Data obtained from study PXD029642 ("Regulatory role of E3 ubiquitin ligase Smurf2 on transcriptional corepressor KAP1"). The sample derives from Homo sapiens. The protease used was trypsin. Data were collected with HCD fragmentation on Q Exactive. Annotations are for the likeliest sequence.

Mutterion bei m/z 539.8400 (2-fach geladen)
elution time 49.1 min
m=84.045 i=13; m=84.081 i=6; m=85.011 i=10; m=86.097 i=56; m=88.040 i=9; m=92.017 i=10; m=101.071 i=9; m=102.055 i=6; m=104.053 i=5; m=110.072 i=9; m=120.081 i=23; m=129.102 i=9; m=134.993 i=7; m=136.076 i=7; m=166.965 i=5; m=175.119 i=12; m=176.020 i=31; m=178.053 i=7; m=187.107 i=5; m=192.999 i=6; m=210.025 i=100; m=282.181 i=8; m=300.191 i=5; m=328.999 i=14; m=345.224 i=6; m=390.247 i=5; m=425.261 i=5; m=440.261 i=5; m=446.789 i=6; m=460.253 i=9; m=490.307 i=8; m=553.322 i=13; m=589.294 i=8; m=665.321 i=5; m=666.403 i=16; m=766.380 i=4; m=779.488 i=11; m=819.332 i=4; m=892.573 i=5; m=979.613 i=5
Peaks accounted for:
  175.119 y1
  425.261 y3
  553.322 y4
  666.403 y5
  779.488 y6
  390.247 y6^2
  892.573 y7
  446.789 y7^2
  490.307 y8^2
  187.107 b2
  300.191 b3
  282.181 b3-18
  84.045 Q-17 immonium
  86.097 L/I immonium
  101.071 Q immonium
  110.072 H immonium
Proposed peptides:
1. VSLLIQHLR | 0.99
Chemical formula: C49H87N15O12
Calculated monoisotopic mass: 1077.6659 Da
Precursor mass error: -0.4 ppm
Matched intensity: 38%
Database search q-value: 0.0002
Protein match: Zinc finger protein 302 (ZNF302, Q9NR11)
Residues whose order the peaks leave open: H7-L8